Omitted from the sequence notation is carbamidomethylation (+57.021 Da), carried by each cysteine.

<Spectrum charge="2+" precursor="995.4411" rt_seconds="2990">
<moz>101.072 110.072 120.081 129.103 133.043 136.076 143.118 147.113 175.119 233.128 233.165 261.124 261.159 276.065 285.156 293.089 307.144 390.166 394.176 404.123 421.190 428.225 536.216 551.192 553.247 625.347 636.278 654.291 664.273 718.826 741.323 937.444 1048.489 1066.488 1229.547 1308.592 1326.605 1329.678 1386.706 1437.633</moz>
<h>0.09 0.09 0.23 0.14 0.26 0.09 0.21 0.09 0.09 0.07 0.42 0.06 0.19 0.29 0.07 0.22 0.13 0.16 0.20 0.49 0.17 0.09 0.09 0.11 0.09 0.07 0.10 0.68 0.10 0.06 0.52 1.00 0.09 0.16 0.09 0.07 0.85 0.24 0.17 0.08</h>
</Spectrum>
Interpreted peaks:
147.113	y1 +K
307.144	y2 +C
394.176	y3 +S
654.291	y5 +PY
741.323	y6 +S
937.444	y8 +PV
1066.488	y9 +E
1229.547	y10 +Y
1326.605	y11 +P
261.159	b2 +FI
421.190	b3 +C
536.216	b4 +D
664.273	b5 +Q
129.103	y1-H2O
636.278	y5-H2O
1308.592	y11-H2O
1437.633	y12-NH3
718.826	y12-H2O^2
233.165	a2
233.128	int(PY-CO)
261.124	int(PY)
276.065	int(CD)
390.166	int(PYE)
404.123	int(CDQ)
101.072	immonium Q
120.081	immonium F
133.043	immonium C(cam)
136.076	immonium Y
Peptide candidates:
#1 FICDQPYEPVSPYSCK	very strong, 99%
Modifications: only the fixed ones
Elemental formula: C89H128N20O28S2
Monoisotopic mass: 1988.8648 Da
Mass error: +1.4 ppm
Matched intensity: 82%
Bond coverage: 12 of 15
Protein's organism: Homo sapiens

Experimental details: The origin of the sample is Homo sapiens. Sample details: material: liver tissue; method: LC-MS/MS, Q Exactive HF. Peptides were fragmented with HCD.